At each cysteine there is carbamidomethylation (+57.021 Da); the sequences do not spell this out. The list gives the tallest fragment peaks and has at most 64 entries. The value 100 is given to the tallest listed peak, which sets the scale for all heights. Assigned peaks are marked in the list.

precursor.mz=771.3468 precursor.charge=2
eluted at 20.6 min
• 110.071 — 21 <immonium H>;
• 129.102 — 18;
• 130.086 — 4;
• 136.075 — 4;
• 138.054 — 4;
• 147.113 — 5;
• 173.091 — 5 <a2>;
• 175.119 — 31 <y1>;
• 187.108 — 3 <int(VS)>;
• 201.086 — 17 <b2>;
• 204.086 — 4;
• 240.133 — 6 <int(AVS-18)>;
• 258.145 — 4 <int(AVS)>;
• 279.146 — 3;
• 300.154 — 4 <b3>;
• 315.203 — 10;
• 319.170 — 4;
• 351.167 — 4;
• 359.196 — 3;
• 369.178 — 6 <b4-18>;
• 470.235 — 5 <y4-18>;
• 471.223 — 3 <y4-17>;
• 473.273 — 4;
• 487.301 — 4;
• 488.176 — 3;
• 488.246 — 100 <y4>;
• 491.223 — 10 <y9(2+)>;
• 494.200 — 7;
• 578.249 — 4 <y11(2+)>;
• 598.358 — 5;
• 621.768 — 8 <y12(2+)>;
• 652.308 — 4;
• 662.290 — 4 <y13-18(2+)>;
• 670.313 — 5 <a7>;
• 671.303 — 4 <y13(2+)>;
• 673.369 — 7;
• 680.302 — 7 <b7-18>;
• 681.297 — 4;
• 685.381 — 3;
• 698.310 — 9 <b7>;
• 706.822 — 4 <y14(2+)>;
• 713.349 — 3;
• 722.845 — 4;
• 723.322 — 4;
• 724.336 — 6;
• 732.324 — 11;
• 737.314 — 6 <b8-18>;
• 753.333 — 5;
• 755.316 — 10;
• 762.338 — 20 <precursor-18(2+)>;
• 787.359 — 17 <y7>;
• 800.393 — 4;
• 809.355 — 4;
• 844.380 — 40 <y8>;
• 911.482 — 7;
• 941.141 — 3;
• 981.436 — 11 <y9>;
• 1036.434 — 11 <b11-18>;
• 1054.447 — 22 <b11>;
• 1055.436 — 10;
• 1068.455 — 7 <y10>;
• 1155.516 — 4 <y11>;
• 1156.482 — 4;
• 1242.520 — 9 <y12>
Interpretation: EAVSSSHGPSDPTDR
Match confidence: near certain
Mods: none
Molecular formula: C61H96N20O27
Matched intensity: 69%
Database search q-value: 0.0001
From protein: Mismatch repair endonuclease PMS2 (PMS2, P54278)
Residues: 473-487
Species: Homo sapiens
Measured neutral mass: 1540.679 Da
Residues whose order the peaks leave open: P9-D11, P12-D14

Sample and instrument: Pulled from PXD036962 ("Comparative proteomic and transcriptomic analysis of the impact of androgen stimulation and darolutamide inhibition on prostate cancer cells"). Source species: Homo sapiens. Recorded for this sample: strain: VCaP; material: prostate cancer cell line. Proteolysis was carried out with trypsin. Spectra were recorded on Q Exactive Plus using HCD fragmentation.